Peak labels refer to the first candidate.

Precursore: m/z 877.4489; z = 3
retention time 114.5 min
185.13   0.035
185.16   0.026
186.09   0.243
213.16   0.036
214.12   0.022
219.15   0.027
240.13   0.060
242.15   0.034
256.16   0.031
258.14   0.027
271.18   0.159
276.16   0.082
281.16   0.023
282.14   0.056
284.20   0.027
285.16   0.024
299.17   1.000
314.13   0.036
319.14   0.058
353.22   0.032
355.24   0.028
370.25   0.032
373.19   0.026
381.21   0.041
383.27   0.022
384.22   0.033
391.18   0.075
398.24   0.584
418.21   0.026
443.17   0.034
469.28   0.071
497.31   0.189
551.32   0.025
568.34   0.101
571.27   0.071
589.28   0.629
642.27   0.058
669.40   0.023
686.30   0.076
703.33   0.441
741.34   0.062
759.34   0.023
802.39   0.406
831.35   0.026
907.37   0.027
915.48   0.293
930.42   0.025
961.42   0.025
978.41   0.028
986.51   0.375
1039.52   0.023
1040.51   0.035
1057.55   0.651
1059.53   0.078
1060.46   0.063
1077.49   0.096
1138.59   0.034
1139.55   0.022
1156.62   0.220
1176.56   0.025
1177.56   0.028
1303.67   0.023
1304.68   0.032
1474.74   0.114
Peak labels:
  276.16 y2 +EK
  391.18 y3 +D
  589.28 y5 +PT
  703.33 y6 +N
  802.39 y7 +V
  915.48 y8 +I
  986.51 y9 +A
  1057.55 y10 +A
  1156.62 y11 +V
  186.09 b2 +NA
  299.17 b3 +L
  398.24 b4 +V
  497.31 b5 +V
  568.34 b6 +A
  669.40 b7 +T
  258.14 y2-H2O
  571.27 y5-H2O
  686.30 y6-NH3
  281.16 b3-H2O
  282.14 b3-NH3
  381.21 b4-NH3
  551.32 b6-NH3
  1139.55 b12-NH3
  271.18 a3
  370.25 a4
  185.13 int(AL)
  185.16 int(LV-CO)
  213.16 int(LV)
  214.12 int(VN)
  242.15 int(VAA)
  256.16 int(AAI)
  284.20 int(ALV)
  314.13 int(PTD)
  319.14 int(GNF)
  355.24 int(VAAI)
  418.21 int(VGNF)
  443.17 int(PTDE)
Likeliest peptide: NALVVATEDGSVGNFVAAIVNPTDEK (secure)
PTMs: none
Molecular formula: C114H184N30O41
Monoisotopic mass: 2629.3235 Da
Precursor mass error: +0.5 ppm
Intensity explained: 85%
Neutral mass: 2629.325 Da
Stretches of unproven order: N1-A2, E8-F15, P22-T23, E25-K26

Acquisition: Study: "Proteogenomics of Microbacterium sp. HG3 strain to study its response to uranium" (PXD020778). Material from Microbacterium sp. was analysed. The study examines the proteome of Microbacterium sp. HG3 exposed to 10 µM uranyl nitrate compared with unexposed control cultures. Samples were taken 30 min, 4 h and 24 h after exposure, and spectra were searched against a protein database derived from the strain's complete genome. Sample conditions: strain: HG3. Cleavage enzyme: trypsin. The measurements were made on Q Exactive HF.